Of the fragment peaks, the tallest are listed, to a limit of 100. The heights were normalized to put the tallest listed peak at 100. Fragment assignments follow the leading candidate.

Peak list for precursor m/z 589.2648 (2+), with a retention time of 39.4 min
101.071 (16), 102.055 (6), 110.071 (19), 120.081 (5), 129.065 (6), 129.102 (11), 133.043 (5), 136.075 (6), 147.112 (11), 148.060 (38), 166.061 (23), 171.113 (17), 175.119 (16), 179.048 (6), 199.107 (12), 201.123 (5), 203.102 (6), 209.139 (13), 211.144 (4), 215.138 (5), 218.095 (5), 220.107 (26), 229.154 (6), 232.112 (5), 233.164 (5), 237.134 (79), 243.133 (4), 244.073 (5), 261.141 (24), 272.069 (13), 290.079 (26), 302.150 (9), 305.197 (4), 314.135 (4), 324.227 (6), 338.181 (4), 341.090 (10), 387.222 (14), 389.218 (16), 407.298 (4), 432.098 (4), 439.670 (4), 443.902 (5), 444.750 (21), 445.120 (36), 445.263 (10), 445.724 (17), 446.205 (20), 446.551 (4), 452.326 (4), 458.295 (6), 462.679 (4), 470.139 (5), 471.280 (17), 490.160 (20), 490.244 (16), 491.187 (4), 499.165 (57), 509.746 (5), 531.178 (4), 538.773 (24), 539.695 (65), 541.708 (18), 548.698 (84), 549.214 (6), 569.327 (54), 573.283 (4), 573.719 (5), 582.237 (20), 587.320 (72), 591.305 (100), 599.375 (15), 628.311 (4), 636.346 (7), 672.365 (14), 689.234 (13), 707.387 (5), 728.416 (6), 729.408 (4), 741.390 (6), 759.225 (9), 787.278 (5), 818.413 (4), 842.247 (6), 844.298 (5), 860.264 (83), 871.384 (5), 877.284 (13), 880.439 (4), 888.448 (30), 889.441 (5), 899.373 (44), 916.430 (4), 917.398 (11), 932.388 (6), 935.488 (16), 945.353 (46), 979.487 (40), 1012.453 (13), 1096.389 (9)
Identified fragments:
y1 +E	148.060
y2 +L	261.141
y4 +PL	471.280
y5 +K	599.375
y6 +E	728.416
y7 +C(cam)	888.448
b2 +EC(cam)	290.079
y2-H2O	243.133
b2-H2O	272.069
b3-H2O	432.098
b5-H2O	689.234
b6-NH3	787.278
b7-H2O	899.373
b8-H2O	1012.453
a1	102.055
imm. C(cam)	133.043
Leading candidate: EC(cam)C(cam)EKPLLE
Est. probability: 0.99
PTMs: carbamidomethylation on C2 and carbamidomethylation on C3
Calculated mass: 1176.5155 Da
Mass error: -0.4 ppm
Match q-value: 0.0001
Taxon: Homo sapiens
Neutral mass: 1176.515 Da

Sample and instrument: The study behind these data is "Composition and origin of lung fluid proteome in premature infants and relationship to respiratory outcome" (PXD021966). The sample under study is from Homo sapiens. The sample: material: tracheal aspirate; clinical group: intubated premature infant with lung injury. Peptides were produced with trypsin as the protease. MS2 spectra: HCD, acquired on Q Exactive.